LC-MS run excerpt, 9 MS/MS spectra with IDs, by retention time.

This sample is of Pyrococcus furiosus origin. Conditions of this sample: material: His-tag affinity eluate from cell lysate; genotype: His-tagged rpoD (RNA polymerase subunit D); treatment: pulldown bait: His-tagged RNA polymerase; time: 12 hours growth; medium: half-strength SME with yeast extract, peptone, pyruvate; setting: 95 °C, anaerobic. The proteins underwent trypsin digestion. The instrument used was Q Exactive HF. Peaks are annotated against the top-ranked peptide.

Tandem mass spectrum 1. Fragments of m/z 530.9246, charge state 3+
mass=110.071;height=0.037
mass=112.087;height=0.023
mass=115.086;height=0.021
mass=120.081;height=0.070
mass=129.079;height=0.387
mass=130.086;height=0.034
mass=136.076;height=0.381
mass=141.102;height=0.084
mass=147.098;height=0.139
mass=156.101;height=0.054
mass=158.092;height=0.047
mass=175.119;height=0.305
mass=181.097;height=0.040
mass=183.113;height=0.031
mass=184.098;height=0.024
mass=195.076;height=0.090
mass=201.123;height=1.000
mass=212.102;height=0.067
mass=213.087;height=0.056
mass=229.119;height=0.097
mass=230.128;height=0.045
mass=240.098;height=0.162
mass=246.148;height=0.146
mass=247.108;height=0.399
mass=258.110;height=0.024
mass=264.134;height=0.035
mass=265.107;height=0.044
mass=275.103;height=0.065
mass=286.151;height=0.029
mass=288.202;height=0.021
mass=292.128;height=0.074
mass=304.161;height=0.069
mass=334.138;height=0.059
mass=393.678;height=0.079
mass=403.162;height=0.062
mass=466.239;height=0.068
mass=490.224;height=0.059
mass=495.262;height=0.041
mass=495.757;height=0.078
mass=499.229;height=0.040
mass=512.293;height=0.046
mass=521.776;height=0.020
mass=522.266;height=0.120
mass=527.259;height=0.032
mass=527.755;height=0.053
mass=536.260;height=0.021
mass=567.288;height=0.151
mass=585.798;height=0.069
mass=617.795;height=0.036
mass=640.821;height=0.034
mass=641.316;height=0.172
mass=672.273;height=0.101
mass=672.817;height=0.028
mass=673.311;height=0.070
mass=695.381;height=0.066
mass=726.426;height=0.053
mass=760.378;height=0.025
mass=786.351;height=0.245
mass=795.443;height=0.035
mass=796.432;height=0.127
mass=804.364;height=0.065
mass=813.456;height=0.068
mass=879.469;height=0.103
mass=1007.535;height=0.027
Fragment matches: y1 = 175.119, y3 = 466.239, y4 = 567.288, y5 = 695.381, y6 = 796.432, y8++ = 536.260, y9++ = 617.795, b2 = 229.119, y1-NH3 = 158.092, y2-NH3 = 286.151, y7-CH4SO = 879.469, y8-H2O++ = 527.259, y8-NH3++ = 527.755, y9-CH4SO++ = 585.798, y10-H2O++ = 672.817, y10-NH3++ = 673.311, a2 = 201.123, immonium R-NH3 = 112.087, immonium Y = 136.076
Candidate sequences:
1. DIQYQM(ox)TKTYQR, 99%
Share of listed intensity explained: 43% | Source protein: DNA-directed RNA polymerase subunit beta (PF1564, Q8U0M3) | Species: Pyrococcus furiosus | Precursor neutral mass: 1589.752 Da

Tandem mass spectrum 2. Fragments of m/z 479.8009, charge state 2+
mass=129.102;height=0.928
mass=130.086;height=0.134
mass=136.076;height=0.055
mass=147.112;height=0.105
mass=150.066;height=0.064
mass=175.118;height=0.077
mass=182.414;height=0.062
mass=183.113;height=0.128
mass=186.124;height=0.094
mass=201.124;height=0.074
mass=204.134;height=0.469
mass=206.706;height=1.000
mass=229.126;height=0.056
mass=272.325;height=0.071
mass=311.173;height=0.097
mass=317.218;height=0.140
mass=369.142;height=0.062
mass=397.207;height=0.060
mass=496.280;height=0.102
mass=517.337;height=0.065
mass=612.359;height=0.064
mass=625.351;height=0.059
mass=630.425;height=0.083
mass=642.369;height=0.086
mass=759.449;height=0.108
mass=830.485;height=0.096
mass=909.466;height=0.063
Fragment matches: y1 = 147.112, y2 = 204.134, y3 = 317.218, y5 = 517.337, y6 = 630.425, y7 = 759.449, y8 = 830.485, y1-H2O = 129.102, y1-NH3 = 130.086, y2-H2O = 186.124, b2-NH3 = 183.113, b3-H2O = 311.173, b6-NH3 = 625.351
Candidate sequences:
1. KAEITVIGK, 99%
Share of listed intensity explained: 57% | Source protein: NADH oxidase (PF1532, Q8U0Q3) | Species: Pyrococcus furiosus | Precursor neutral mass: 957.587 Da

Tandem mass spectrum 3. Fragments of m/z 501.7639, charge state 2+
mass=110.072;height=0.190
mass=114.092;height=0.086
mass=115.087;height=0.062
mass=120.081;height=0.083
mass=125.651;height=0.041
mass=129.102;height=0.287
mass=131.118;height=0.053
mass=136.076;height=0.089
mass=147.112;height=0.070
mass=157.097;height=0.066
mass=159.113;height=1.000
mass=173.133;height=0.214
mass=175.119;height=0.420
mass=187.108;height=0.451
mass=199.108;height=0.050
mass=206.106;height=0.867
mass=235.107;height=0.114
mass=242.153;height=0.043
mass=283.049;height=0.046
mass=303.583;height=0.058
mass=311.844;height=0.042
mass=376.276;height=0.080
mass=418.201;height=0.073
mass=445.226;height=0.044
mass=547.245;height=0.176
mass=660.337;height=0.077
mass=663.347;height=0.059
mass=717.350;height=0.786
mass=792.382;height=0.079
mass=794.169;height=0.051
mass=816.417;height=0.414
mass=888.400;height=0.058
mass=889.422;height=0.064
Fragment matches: y1 = 175.119, y3 = 418.201, y4 = 547.245, y5 = 660.337, y6 = 717.350, y7 = 816.417, b2 = 187.108, a2 = 159.113, internal VG-CO = 129.102, internal VG = 157.097
Candidate sequences:
1. SVVGLENER, 99%
Share of listed intensity explained: 60% | Precursor neutral mass: 1001.513 Da

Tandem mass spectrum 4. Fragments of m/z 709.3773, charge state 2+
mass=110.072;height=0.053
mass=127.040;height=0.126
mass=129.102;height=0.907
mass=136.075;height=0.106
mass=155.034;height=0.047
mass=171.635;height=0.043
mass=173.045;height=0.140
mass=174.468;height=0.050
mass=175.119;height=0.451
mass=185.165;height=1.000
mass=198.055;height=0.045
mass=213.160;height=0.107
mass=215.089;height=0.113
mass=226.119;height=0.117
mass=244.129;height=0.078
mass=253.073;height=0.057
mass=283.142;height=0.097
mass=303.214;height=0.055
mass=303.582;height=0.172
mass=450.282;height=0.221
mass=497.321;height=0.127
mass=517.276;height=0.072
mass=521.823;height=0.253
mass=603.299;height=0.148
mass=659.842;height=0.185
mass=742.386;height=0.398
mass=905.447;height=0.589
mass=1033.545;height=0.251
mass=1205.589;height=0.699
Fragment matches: y1 = 175.119, y2 = 303.214, y3 = 450.282, y5 = 742.386, y6 = 905.447, y7 = 1033.545, y7++ = 517.276, y9 = 1205.589, y9++ = 603.299, y10++ = 659.842, b2 = 213.160, a2 = 185.165, internal DK = 244.129, immonium Y = 136.075
Candidate sequences:
1. VIGDKYYEFKR, 99%
Share of listed intensity explained: 65% | Source protein: DNA-directed RNA polymerase subunit Rpo10 (rpo10, P60292) | Species: Pyrococcus furiosus | Precursor neutral mass: 1416.740 Da

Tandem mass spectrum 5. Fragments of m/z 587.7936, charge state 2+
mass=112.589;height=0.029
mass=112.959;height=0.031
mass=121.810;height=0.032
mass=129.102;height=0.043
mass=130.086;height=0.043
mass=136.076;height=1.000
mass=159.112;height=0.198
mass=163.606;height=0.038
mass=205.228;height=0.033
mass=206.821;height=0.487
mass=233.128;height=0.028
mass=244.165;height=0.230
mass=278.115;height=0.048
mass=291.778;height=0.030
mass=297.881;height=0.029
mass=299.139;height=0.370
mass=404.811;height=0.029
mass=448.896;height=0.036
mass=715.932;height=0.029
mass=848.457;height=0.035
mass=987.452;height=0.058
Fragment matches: y2 = 244.165, y7 = 848.457, y1-H2O = 129.102, y1-NH3 = 130.086, a2 = 299.139, internal YN = 278.115, immonium Y = 136.076
Candidate sequences:
1. YYLDYNVPK, 90%
Share of listed intensity explained: 62% | Source protein: Probable glycine dehydrogenase (decarboxylating) subunit 2 (gcvPB, Q8TZJ2) | Species: Pyrococcus furiosus | Precursor neutral mass: 1173.573 Da

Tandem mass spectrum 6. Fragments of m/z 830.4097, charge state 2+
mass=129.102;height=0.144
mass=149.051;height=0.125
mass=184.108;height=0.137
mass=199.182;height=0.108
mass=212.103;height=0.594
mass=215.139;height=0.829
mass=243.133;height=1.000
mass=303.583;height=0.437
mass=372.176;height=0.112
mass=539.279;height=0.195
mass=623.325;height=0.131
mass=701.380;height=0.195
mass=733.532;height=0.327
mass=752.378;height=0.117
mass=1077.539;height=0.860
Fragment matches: y6 = 752.378, y9 = 1077.539, y9++ = 539.279, b2 = 243.133, b3 = 372.176, y1-H2O = 129.102, a2 = 215.139, internal PN-CO = 184.108, internal PN = 212.103
Candidate sequences:
1. IEEPNPVEETFVEK, 90%
Share of listed intensity explained: 75% | Source protein: Histone deacetylase family protein (PFDSM3638_04075, A0A5C0XP74) | Species: Pyrococcus furiosus | Precursor neutral mass: 1658.805 Da

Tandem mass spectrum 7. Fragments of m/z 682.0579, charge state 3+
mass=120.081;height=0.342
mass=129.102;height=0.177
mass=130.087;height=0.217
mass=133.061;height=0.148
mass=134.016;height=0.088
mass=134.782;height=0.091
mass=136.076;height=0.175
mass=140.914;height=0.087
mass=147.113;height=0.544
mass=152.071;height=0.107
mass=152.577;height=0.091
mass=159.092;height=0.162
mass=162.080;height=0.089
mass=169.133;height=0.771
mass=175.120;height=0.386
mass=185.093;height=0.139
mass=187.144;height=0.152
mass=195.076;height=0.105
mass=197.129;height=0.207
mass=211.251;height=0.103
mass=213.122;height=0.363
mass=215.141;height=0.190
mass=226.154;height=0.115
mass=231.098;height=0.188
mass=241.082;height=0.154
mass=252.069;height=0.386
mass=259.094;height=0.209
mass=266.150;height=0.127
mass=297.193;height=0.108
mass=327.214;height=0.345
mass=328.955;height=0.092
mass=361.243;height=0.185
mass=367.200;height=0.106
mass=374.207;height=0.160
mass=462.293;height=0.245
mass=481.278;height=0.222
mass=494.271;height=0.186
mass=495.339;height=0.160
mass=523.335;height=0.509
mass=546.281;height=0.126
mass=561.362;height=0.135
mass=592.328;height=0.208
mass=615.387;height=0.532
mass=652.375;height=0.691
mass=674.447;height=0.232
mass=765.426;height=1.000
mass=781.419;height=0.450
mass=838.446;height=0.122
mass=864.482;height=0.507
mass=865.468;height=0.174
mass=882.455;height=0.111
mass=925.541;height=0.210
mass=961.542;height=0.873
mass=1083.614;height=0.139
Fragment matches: y1 = 175.120, y4 = 494.271, y7 = 765.426, y8 = 864.482, y9 = 961.542, y9++ = 481.278, b2 = 226.154, b5 = 615.387, b9 = 925.541, b11 = 1083.614, y7-H2O++ = 374.207, immonium Y = 136.076
Candidate sequences:
1. KPYIIPVGGASPVGTLGYVR, 90%
Share of listed intensity explained: 33% | Source protein: Putative 1-aminocyclopropane-1-carboxylate deaminase (PF0010, Q8U4R3) | Species: Pyrococcus furiosus | Precursor neutral mass: 2043.152 Da

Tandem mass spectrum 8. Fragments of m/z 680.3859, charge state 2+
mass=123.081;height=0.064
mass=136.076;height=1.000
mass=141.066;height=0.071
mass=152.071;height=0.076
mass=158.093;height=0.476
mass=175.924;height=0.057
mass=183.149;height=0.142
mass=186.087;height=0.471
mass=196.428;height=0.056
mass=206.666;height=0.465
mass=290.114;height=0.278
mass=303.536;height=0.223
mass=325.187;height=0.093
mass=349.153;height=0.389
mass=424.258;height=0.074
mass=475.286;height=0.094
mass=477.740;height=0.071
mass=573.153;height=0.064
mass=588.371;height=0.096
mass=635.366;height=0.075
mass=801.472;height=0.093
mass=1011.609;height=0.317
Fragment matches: y4 = 475.286, y5 = 588.371, y7 = 801.472, y9 = 1011.609, b2 = 186.087, b3 = 349.153, a2 = 158.093, internal PIN = 325.187, internal PINV = 424.258, immonium Y = 136.076
Candidate sequences:
1. NAYPINVLNTIK, 90%
Share of listed intensity explained: 65% | Source protein: Adenosine monophosphate-protein transferase (PF0248, Q8U447) | Species: Pyrococcus furiosus | Precursor neutral mass: 1358.757 Da

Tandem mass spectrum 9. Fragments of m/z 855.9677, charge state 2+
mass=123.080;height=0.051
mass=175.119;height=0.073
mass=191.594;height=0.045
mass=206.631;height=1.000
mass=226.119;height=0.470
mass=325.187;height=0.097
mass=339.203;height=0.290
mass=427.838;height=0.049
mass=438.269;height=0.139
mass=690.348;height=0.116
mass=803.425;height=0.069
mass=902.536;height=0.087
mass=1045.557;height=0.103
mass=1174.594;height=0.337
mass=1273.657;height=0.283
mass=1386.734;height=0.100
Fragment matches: y1 = 175.119, y6 = 690.348, y7 = 803.425, y9 = 1045.557, y10 = 1174.594, y11 = 1273.657, y12 = 1386.734, b3 = 325.187, b4 = 438.269, internal PQL = 339.203
Candidate sequences:
1. VPQLVEEILSEGIER, 99%
Share of listed intensity explained: 49% | Source protein: Sulfhydrogenase 2 subunit alpha (shyA, E7FHC4) | Species: Pyrococcus furiosus | Precursor neutral mass: 1709.921 Da